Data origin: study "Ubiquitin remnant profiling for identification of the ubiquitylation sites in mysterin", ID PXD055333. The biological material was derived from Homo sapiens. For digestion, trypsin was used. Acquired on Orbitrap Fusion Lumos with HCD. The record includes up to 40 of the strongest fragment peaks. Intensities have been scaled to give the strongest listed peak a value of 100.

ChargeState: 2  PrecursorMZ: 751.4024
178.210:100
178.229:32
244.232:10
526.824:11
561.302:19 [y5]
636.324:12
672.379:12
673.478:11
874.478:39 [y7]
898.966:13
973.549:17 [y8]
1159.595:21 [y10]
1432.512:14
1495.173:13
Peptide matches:
- LTQDAVAK[GG]ANQTK: good
Modified residues: a diglycine remnant of ubiquitin on K8
Elemental formula: C62H108N20O23
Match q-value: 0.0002
Source protein: RNA transcription, translation and transport factor protein (RTRAF, Q9Y224)
Measured neutral mass: 1500.790 Da
Order not shown by the fragments: L1-Q3, D4-A5, A7-K8, A9-K13